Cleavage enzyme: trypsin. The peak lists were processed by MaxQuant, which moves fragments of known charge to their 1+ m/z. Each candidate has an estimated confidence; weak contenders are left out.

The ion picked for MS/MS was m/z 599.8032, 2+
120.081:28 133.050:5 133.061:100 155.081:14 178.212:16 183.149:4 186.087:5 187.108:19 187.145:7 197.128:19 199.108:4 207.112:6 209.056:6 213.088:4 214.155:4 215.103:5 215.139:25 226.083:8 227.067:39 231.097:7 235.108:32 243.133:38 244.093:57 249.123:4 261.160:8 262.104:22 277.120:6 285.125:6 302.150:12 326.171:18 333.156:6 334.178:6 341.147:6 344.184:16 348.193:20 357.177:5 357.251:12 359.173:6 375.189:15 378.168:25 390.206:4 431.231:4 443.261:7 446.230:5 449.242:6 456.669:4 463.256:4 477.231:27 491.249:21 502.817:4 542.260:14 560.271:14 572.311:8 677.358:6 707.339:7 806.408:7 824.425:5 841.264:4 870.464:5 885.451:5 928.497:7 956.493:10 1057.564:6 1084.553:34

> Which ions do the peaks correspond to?
133.061	y1 +N
262.104	y2 +E
375.189	y3 +L
215.139	b2 +LT
344.184	b3 +E
491.249	b4 +F
677.358	b6 +VS
824.425	b7 +F
244.093	y2-H2O
357.177	y3-H2O
197.128	b2-H2O
326.171	b3-H2O
572.311	b5-H2O
806.408	b7-H2O
187.145	a2
463.256	a4
187.108	VS internal
207.112	SF-CO internal
213.088	TE-H2O internal
231.097	TE internal
235.108	SF internal
243.133	LE internal
249.123	EF-CO internal
261.160	FL internal
277.120	EF internal
334.178	FVS internal
348.193	SFL internal
378.168	TEF internal
390.206	FLE internal
120.081	imm. F

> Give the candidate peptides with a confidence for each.
LTEFVSFLEN [99%]

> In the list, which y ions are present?
y1, y2 and y3.

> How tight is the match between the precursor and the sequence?
m/z (calc) = 599.8032; error = +0.1 ppm.